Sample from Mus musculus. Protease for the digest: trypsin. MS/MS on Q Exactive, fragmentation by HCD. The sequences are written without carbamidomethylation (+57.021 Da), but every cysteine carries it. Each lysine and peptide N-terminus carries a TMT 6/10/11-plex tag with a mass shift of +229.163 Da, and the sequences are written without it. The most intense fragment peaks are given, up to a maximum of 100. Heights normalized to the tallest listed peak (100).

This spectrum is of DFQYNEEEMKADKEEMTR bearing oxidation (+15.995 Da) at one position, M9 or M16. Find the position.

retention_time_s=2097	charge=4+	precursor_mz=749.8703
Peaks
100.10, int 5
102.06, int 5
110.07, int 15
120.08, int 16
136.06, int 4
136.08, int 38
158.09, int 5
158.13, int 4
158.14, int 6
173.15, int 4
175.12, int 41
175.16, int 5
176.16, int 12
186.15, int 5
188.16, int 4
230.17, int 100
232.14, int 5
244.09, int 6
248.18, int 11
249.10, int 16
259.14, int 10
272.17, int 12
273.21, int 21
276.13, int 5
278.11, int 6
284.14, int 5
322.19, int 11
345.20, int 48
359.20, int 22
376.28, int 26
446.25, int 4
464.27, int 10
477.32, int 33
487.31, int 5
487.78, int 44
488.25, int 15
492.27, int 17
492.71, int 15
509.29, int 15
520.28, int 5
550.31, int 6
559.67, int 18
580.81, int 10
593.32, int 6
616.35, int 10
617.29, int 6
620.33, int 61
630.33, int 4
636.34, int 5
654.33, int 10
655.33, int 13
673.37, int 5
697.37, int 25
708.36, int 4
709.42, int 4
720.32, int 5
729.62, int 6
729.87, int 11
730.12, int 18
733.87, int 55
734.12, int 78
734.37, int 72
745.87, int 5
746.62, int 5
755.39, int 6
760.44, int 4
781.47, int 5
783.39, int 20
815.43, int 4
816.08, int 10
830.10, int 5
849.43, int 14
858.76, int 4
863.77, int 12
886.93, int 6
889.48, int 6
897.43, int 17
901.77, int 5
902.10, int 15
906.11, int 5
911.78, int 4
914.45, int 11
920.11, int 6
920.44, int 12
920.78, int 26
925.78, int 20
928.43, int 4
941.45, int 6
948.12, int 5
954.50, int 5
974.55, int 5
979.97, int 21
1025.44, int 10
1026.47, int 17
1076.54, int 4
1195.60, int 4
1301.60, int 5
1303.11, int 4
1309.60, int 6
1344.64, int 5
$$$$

Localized to M16: DFQYNEEEMKADKEEM[+15.9949]TR. A modification at M16 accounts for b15(3+) at 858.76, b10(2+) at 886.93 and b12(2+) at 979.97, whereas one at M9 does not.

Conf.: fairly high
Annotation: Imm-E at 102.06, Imm-F at 120.08, Imm-Y at 136.08, y1-NH3 at 158.09, y1 at 175.12, intact tag at 230.17, y2-NH3 at 259.14, b1 at 345.20, y3-CH4SO at 359.20, a2 at 464.27, y4-CH4SO at 488.25, b2 at 492.27, KEE internal at 616.35, y5-CH4SO at 617.29, b3 at 620.33, ADKE internal at 673.37, precursor-CH4SO(4+) at 733.87, precursor-CH4SO(4+)+i at 734.12, precursor-CH4SO(4+)+2i at 734.37, a4 at 755.39, b4 at 783.39, b15(3+) at 858.76, b10(2+) at 886.93, b5 at 897.43, b17(3+) at 941.45, y6-CH4SO at 974.55, b12(2+) at 979.97, b6 at 1026.47